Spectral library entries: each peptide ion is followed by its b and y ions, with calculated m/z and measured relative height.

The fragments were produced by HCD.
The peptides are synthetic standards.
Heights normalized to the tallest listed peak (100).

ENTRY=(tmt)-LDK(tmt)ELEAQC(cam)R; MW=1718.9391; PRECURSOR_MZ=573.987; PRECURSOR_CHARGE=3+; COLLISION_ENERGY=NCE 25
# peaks
[175.12,17%](y1) [335.15,3%](y2) [343.25,9%](b1) [408.27,11%](b3²⁺) [458.28,49%](b2)
[472.79,40%](b4²⁺) [529.34,28%](b5²⁺) [534.25,35%](y4) [593.86,100%](b6²⁺) [629.38,24%](b7²⁺)
[631.84,96%](y8²⁺) [663.29,10%](y5) [689.35,23%](y9²⁺) [693.41,58%](b8²⁺) [773.42,41%](b9²⁺)
[776.37,19%](y6) [905.41,8%](y7)
$$$$

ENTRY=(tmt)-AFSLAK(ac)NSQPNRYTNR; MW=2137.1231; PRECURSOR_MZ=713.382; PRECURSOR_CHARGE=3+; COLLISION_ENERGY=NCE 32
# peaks
[175.12,84%](y1) [289.16,9%](y2) [301.21,40%](b1) [390.21,12%](y3) [445.27,23%](b6²⁺)
[448.28,26%](b2) [460.74,15%](y7²⁺) [502.29,6%](b7²⁺) [524.77,8%](y8²⁺) [535.31,28%](b3)
[545.81,24%](b8²⁺) [553.27,25%](y4) [568.28,10%](y9²⁺) [648.39,56%](b4) [710.36,10%](y11²⁺)
[719.43,100%](b5) [745.88,15%](y12²⁺) [793.44,20%](b12²⁺) [802.42,14%](y13²⁺) [845.93,36%](y14²⁺)
[874.97,9%](b13²⁺) [889.53,40%](b6) [919.47,61%](y15²⁺) [920.47,31%](y7) [925.49,14%](b14²⁺)
[982.51,81%](b15²⁺) [1003.58,14%](b7) [1218.67,10%](b9)
$$$$

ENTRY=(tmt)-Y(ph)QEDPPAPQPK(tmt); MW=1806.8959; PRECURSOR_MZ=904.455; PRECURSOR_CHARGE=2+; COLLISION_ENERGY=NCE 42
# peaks
[376.28,12%](y1) [473.20,25%](b1) [473.33,100%](y2) [482.29,4%](y7²⁺) [601.26,15%](b2)
[601.39,2%](y3) [698.44,33%](y4) [730.30,16%](b3) [769.48,6%](y5) [845.33,86%](b4)
[866.53,9%](y6) [942.38,5%](b5) [963.58,24%](y7) [1110.47,3%](b7)
$$$$

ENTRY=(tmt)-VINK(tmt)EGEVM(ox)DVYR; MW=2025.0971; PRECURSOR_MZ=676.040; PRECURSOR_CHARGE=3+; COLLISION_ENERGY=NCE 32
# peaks
[175.12,44%](y1) [329.24,30%](b1) [338.18,5%](y2) [437.25,100%](y3) [442.32,11%](b2)
[457.32,14%](b4²⁺) [521.84,42%](b5²⁺) [550.35,9%](b6²⁺) [552.28,8%](y4) [556.37,6%](b3)
[614.87,52%](b7²⁺) [664.40,30%](b8²⁺) [737.92,5%](b9²⁺) [792.90,6%](y11²⁺) [795.43,89%](b10²⁺)
[798.38,6%](y6) [844.97,17%](b11²⁺) [849.44,20%](y12²⁺) [926.50,16%](b12²⁺) [984.45,8%](y8)
$$$$

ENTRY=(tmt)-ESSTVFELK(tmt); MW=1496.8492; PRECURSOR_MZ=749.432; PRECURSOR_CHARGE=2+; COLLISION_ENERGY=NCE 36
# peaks
[359.21,71%](b1) [376.28,91%](y1) [446.24,28%](b2) [489.36,89%](y2) [533.28,31%](b3)
[618.40,38%](y3) [634.32,71%](b4) [733.39,91%](b5) [765.47,93%](y4) [864.54,29%](y5)
[880.46,55%](b6) [965.59,23%](y6) [1009.50,100%](b7) [1052.62,23%](y7) [1122.59,42%](b8)
[1139.65,57%](y8)
$$$$

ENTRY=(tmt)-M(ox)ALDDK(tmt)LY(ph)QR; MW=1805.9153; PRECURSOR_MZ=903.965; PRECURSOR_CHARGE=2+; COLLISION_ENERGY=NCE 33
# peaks
[175.12,40%](y1) [303.18,8%](y2) [377.21,22%](b1) [448.24,13%](b2) [508.78,18%](y5²⁺)
[546.21,18%](y3) [561.33,9%](b3) [566.29,17%](y6²⁺) [631.36,4%](b7²⁺) [659.29,11%](y4)
[676.35,44%](b4) [680.35,7%](y8²⁺) [715.87,18%](y9²⁺) [791.38,56%](b5) [816.91,8%](b9²⁺)
[1016.55,100%](y5) [1131.58,67%](y6) [1148.64,7%](b6) [1246.60,13%](y7) [1261.72,5%](b7)
[1359.69,10%](y8) [1430.72,17%](y9)
$$$$